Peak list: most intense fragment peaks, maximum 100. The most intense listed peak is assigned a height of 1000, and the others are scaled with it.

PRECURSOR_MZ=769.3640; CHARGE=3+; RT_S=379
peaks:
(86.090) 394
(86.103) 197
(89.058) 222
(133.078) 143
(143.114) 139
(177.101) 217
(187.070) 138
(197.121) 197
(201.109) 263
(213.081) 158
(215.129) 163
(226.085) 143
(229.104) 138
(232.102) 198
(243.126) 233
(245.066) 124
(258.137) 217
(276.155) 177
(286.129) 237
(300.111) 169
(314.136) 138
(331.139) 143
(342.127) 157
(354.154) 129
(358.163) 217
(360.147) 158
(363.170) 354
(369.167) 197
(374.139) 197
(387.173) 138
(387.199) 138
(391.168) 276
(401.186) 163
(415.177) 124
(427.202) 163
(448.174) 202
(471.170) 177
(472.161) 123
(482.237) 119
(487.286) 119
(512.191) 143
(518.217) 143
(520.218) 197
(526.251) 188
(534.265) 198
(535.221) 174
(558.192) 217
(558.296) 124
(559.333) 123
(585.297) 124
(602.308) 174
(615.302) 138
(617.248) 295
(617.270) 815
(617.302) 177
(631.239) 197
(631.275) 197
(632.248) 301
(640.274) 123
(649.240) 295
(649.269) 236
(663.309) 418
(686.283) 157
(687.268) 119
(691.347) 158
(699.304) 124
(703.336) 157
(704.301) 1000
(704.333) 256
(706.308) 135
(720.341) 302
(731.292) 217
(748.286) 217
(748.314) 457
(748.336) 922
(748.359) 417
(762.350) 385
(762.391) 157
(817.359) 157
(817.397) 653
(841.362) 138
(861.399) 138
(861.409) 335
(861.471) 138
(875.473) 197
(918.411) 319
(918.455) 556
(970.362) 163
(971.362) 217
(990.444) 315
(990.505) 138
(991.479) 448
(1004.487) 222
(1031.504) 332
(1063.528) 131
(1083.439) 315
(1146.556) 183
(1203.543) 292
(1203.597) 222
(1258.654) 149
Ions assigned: 276.155 y2, 520.218 y4, 617.270 y5, 704.301 y6, 817.397 y7, 918.455 y8, 1031.504 y9, 1146.556 y10, 1203.597 y11, 391.168 b2, 535.221 b4, 649.269 b5, 748.336 b6, 861.409 b7, 990.444 b8, 686.283 y6-H2O, 687.268 y6-NH3, 632.248 b5-NH3, 177.101 a1, 720.341 a6, 331.139 internal WGS, 342.127 internal PDE, 415.177 internal EIGD, 471.170 internal PDEE
Best hit: (+57.02)-FWGSNVIEIGDLTISPDEEK
Chance of being right: 75%
Also possible: another sequence or form, 25%

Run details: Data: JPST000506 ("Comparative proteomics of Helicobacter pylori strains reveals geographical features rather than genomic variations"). Conditions of this sample: organism: Helicobacter pylori. Digestion of the proteins employed trypsin.